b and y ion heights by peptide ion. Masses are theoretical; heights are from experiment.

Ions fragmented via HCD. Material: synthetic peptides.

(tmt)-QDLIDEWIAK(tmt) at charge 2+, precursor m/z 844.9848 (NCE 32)
358.229 ... 39.0 (b1)
376.276 ... 62.0 (y1)
447.313 ... 78.0 (y2)
473.256 ... 100.0 (b2)
560.397 ... 33.0 (y3)
586.340 ... 45.0 (b3)
699.424 ... 39.0 (b4)
746.476 ... 37.0 (y4)
814.451 ... 92.0 (b5)
875.519 ... 62.0 (y5)
943.493 ... 42.0 (b6)
990.546 ... 37.0 (y6)
1103.630 ... 19.0 (y7)
1129.573 ... 28.0 (b7)
1216.714 ... 30.0 (y8)
1242.657 ... 23.0 (b8)
1313.694 ... 16.0 (b9)
1331.741 ... 20.0 (y9)

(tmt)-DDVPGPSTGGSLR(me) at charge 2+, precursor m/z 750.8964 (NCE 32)
189.135 ... 21.0 (y1)
345.197 ... 13.0 (b1)
389.251 ... 1.0 (y3)
460.224 ... 100.0 (b2)
471.754 ... 2.0 (y10^2)
503.294 ... 3.0 (y5)
559.292 ... 57.0 (b3)
604.341 ... 2.0 (y6)
656.345 ... 3.0 (b4)
691.373 ... 1.0 (y7)
713.367 ... 8.0 (b5)
788.426 ... 4.0 (y8)
845.448 ... 6.0 (y9)
897.452 ... 2.0 (b7)
942.500 ... 49.0 (y10)
1041.569 ... 18.0 (y11)
1112.542 ... 1.0 (b10)
1156.596 ... 4.0 (y12)
1199.574 ... 2.0 (b11)
1312.658 ... 2.0 (b12)

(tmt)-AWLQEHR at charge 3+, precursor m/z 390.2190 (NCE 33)
156.593 ... 7.0 (y2^2)
175.119 ... 42.0 (y1)
285.143 ... 1.0 (y4^2)
301.207 ... 69.0 (b1)
312.178 ... 54.0 (y2)
441.220 ... 30.0 (y3)
487.287 ... 100.0 (b2)
569.279 ... 32.0 (y4)
600.371 ... 20.0 (b3)
682.363 ... 4.0 (y5)
728.429 ... 3.0 (b4)

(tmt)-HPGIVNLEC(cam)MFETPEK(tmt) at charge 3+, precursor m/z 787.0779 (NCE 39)
261.155 ... 9.0 (b3^2)
301.689 ... 20.0 (y3^2)
317.697 ... 18.0 (b4^2)
352.213 ... 3.0 (y4^2)
367.229 ... 69.0 (b1)
376.276 ... 37.0 (y1)
424.253 ... 74.0 (b6^2)
480.795 ... 30.0 (b7^2)
505.318 ... 16.0 (y2)
521.303 ... 13.0 (b3)
545.316 ... 30.0 (b8^2)
602.371 ... 100.0 (y3)
625.332 ... 21.0 (b9^2)
634.387 ... 22.0 (b4)
690.852 ... 2.0 (b10^2)
703.419 ... 33.0 (y4)
733.456 ... 19.0 (b5)
832.461 ... 16.0 (y5)
847.499 ... 18.0 (b6)
960.583 ... 6.0 (b7)
979.530 ... 12.0 (y6)
1089.625 ... 12.0 (b8)
1110.570 ... 4.0 (y7)
1249.656 ... 3.0 (b9)
1270.601 ... 3.0 (y8)
1380.697 ... 2.0 (b10)

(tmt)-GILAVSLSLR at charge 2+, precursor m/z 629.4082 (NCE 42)
175.119 ... 100.0 (y1)
287.192 ... 40.0 (b1)
288.203 ... 21.0 (y2)
375.235 ... 5.0 (y3)
400.276 ... 44.0 (b2)
488.319 ... 5.0 (y4)
513.360 ... 37.0 (b3)
575.351 ... 8.0 (y5)
584.397 ... 66.0 (b4)
674.420 ... 8.0 (y6)
683.465 ... 37.0 (b5)
745.457 ... 20.0 (y7)
770.497 ... 41.0 (b6)
858.541 ... 30.0 (y8)
883.581 ... 7.0 (b7)
970.613 ... 8.0 (b8)
971.625 ... 12.0 (y9)

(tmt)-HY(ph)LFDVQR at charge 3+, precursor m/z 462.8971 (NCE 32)
175.119 ... 26.0 (y1)
184.118 ... 12.0 (b1^2)
201.627 ... 1.0 (y3^2)
303.178 ... 19.0 (y2)
305.633 ... 87.0 (b2^2)
332.674 ... 2.0 (y5^2)
362.175 ... 42.0 (b3^2)
367.229 ... 100.0 (b1)
402.246 ... 62.0 (y3)
435.709 ... 3.0 (b4^2)
493.223 ... 24.0 (b5^2)
517.273 ... 86.0 (y4)
610.259 ... 63.0 (b2)
664.341 ... 64.0 (y5)
723.343 ... 21.0 (b3)
777.425 ... 10.0 (y6)
985.438 ... 2.0 (b5)
1020.455 ... 2.0 (y7)

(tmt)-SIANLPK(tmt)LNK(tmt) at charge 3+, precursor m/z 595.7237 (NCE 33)
317.202 ... 25.0 (b1)
376.276 ... 18.0 (y1)
430.286 ... 18.0 (b2)
490.319 ... 21.0 (y2)
501.323 ... 14.0 (b3)
529.360 ... 100.0 (y5^2)
585.902 ... 22.0 (y6^2)
591.884 ... 39.0 (b7^2)
603.403 ... 21.0 (y3)
615.366 ... 41.0 (b4)
642.924 ... 22.0 (y7^2)
648.426 ... 22.0 (b8^2)
678.442 ... 36.0 (y8^2)
705.448 ... 12.0 (b9^2)
728.450 ... 33.0 (b5)
734.984 ... 18.0 (y9^2)
960.661 ... 2.0 (y4)
1057.713 ... 11.0 (y5)

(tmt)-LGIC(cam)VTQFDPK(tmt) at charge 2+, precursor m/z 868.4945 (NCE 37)
343.254 ... 10.0 (b1)
376.276 ... 9.0 (y1)
400.276 ... 14.0 (b2)
473.328 ... 100.0 (y2)
513.360 ... 10.0 (b3)
588.355 ... 3.0 (y3)
673.390 ... 15.0 (b4)
735.424 ... 2.0 (y4)
772.459 ... 8.0 (b5)
863.482 ... 1.0 (y5)
873.507 ... 6.0 (b6)
964.530 ... 3.0 (y6)
1001.565 ... 6.0 (b7)
1148.634 ... 2.0 (b8)
1223.629 ... 1.0 (y8)
1263.661 ... 20.0 (b9)
1393.735 ... 1.0 (y10)

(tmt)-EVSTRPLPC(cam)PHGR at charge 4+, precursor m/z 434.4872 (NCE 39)
175.119 ... 37.0 (y1)
185.103 ... 3.0 (y3^2)
232.140 ... 17.0 (y2)
233.630 ... 5.0 (y4^2)
359.213 ... 12.0 (b1)
362.171 ... 4.0 (y6^2)
369.199 ... 24.0 (y3)
401.735 ... 29.0 (b5^2)
450.261 ... 16.0 (b6^2)
458.281 ... 9.0 (b2)
466.252 ... 50.0 (y4)
506.803 ... 100.0 (b7^2)
545.313 ... 5.0 (b3)
626.283 ... 5.0 (y5)
635.345 ... 15.0 (b9^2)
639.330 ... 5.0 (y11^2)
646.361 ... 3.0 (b4)
688.864 ... 3.0 (y12^2)
723.336 ... 7.0 (y6)

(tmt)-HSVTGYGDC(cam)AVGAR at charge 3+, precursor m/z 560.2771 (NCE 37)
175.119 ... 24.0 (y1)
184.118 ... 6.0 (b1^2)
227.634 ... 19.0 (b2^2)
246.156 ... 4.0 (y2)
277.168 ... 9.0 (b3^2)
303.178 ... 46.0 (y3)
317.160 ... 5.0 (y6^2)
327.692 ... 11.0 (b4^2)
356.203 ... 43.0 (b5^2)
367.229 ... 46.0 (b1)
402.246 ... 47.0 (y4)
437.735 ... 4.0 (b6^2)
454.261 ... 81.0 (b2)
466.245 ... 5.0 (b7^2)
473.283 ... 50.0 (y5)
484.716 ... 2.0 (y9^2)
523.759 ... 7.0 (b8^2)
553.330 ... 42.0 (b3)
603.774 ... 1.0 (b9^2)
633.314 ... 74.0 (y6)
654.377 ... 25.0 (b4)
711.399 ... 65.0 (b5)
748.341 ... 29.0 (y7)
805.362 ... 100.0 (y8)
874.462 ... 8.0 (b6)
931.484 ... 4.0 (b7)
968.425 ... 15.0 (y9)
1025.447 ... 27.0 (y10)
1046.510 ... 9.0 (b8)
1126.495 ... 15.0 (y11)

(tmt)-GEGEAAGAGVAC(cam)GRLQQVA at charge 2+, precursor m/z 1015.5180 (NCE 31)
287.192 ... 7.0 (b1)
317.182 ... 4.0 (y3)
416.234 ... 32.0 (b2)
473.256 ... 7.0 (b3)
602.298 ... 39.0 (b4)
673.335 ... 32.0 (b5)
736.859 ... 18.0 (b14^2)
744.373 ... 34.0 (b6)
771.447 ... 10.0 (y7)
793.401 ... 7.0 (b15^2)
801.394 ... 17.0 (b7)
857.431 ... 26.0 (b16^2)
872.431 ... 28.0 (b8)
921.460 ... 63.0 (b17^2)
929.453 ... 16.0 (b9)
931.478 ... 13.0 (y8)
970.994 ... 100.0 (b18^2)
1002.515 ... 19.0 (y9)
1028.521 ... 28.0 (b10)
1099.558 ... 17.0 (b11)
1101.583 ... 6.0 (y10)
1158.605 ... 24.0 (y11)
1229.642 ... 11.0 (y12)
1259.589 ... 11.0 (b12)
1286.663 ... 37.0 (y13)
1357.700 ... 23.0 (y14)
1428.738 ... 26.0 (y15)
1557.780 ... 5.0 (y16)
1585.795 ... 5.0 (b15)
1614.802 ... 17.0 (y17)
1713.854 ... 3.0 (b16)

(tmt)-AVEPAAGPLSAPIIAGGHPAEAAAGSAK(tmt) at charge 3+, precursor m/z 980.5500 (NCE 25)
301.207 ... 25.0 (b1)
376.276 ... 25.0 (y1)
400.276 ... 30.0 (b2)
447.313 ... 10.0 (y2)
529.318 ... 100.0 (b3)
534.345 ... 10.0 (y3)
551.309 ... 10.0 (y10^2)
591.366 ... 40.0 (y4)
619.838 ... 15.0 (y11^2)
648.349 ... 10.0 (y12^2)
662.403 ... 30.0 (y5)
676.860 ... 20.0 (y13^2)
697.408 ... 25.0 (b5)
712.378 ... 10.0 (y14^2)
733.441 ... 30.0 (y6)
768.445 ... 45.0 (b6)
768.920 ... 10.0 (y15^2)
804.478 ... 30.0 (y7)
825.467 ... 60.0 (b7)
873.989 ... 30.0 (y17^2)
909.507 ... 5.0 (y18^2)
920.020 ... 30.0 (b18^2)
933.520 ... 15.0 (y8)